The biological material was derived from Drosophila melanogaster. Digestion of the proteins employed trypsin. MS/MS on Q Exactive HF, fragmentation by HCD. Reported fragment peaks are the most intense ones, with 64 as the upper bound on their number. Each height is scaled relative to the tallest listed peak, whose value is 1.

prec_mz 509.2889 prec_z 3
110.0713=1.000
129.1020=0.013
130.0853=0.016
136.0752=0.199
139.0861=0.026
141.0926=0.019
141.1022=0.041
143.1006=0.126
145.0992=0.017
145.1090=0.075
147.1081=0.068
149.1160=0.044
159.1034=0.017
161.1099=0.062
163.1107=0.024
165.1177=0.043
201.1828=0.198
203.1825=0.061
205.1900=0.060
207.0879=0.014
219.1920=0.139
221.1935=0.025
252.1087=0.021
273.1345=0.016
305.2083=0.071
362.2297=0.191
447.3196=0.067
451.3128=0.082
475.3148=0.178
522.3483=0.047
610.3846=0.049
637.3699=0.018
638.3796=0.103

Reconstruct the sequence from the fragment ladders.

The precursor at m/z 509.2889 with charge 3+ has a neutral mass of 1524.845 Da.

Beginning at water plus a proton (19.018), read the y ions from the C-terminus:
y1 451.3128: +432.2950 = K(+304.21)
y2 522.3483: +71.0355 = A
y3 637.3699: +115.0216 = D
Whole peptide (MH+) minus the last y ion: 888.48 = unidentified residues

In the b series, reading runs from the N-terminus and begins at a proton (1.007):
b1 362.2297: +361.2224 = G with the terminal +304.21
b2 475.3148: +113.0851 = L/I
b3 638.3796: +163.0648 = Y

From b 638.3796, y 637.3699 and the neutral mass: 251.11 = perhaps H + N (order unknown)

So far the sequence reads [+304.2054]-GLY<251.11>DAK[+304.2054], with masses in place of the unread parts. Leu and Ile weigh the same, so both are written L.

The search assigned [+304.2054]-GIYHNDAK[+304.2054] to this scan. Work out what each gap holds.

- HN: calculated 251.102, observed 251.11
Whole peptide: calculated 1524.851 Da, measured 1524.845.

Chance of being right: 0.99
Peak annotations:
110.0713	imm H
136.0752	imm Y
305.2083	whole tag
362.2297	b1
447.3196	a2
451.3128	y1
475.3148	b2
522.3483	y2
610.3846	a3
637.3699	y3
638.3796	b3